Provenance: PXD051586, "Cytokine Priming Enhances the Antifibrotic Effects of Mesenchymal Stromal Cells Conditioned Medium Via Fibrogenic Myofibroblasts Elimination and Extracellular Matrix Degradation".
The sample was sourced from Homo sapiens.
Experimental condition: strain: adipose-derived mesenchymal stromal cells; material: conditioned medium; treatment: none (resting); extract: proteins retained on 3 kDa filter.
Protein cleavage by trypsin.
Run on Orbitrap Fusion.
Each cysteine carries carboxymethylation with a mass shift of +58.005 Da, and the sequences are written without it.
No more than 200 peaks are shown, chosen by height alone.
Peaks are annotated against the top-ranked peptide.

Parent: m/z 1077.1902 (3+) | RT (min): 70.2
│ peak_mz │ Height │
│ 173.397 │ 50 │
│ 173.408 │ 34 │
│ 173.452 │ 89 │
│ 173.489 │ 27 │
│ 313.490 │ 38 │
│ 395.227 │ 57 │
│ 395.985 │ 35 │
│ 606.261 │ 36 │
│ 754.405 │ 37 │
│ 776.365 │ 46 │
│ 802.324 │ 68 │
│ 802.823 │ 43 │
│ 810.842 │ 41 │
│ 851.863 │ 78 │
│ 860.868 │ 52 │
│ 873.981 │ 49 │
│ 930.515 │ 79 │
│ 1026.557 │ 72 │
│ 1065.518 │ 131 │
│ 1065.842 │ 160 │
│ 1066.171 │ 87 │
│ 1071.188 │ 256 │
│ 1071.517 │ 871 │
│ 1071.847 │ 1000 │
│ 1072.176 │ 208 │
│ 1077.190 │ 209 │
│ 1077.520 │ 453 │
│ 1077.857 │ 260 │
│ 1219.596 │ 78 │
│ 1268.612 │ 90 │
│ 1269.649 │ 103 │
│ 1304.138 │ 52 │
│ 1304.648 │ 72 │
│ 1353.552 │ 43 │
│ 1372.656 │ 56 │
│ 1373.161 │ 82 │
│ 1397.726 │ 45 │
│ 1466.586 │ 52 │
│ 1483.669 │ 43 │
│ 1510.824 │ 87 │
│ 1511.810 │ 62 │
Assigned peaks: 395.227 y3 | 606.261 b5-NH3 | 776.365 b7-NH3 | 802.324 b14-NH3 2+ | 802.823 b14-NH3 2+ 13C | 810.842 b14 2+ | 851.863 b15-NH3 2+ | 873.981 y15 2+ | 930.515 y16 2+ | 1026.557 y9 | 1071.188 p-H2O 3+ | 1071.517 p-NH3 3+ | 1071.847 p-NH3 3+ 13C | 1072.176 p-NH3 3+ 13C2 | 1077.190 p 3+ | 1077.520 p 3+ 13C | 1077.857 p 3+ 13C2 | 1268.612 y22 2+ | 1269.649 y11 | 1304.138 y23 2+ | 1304.648 y23 2+ 13C | 1372.656 y24 2+ | 1373.161 y24 2+ 13C | 1397.726 y12 | 1466.586 b13-NH3 | 1510.824 y13
Candidate: QQTQHAVEGDCDIHVLKQDGQFSVLFTK (confidence 90%)
Formula: C140H217N39O47S
Mass error: -0.7 ppm
Matched intensity: 82%
Cleavages seen: 11 of 27
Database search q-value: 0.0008
Species: Bos taurus
Stretches of unproven order: Q1-Q4, V7-D12, Q18-D19, G20-L25, F26-K28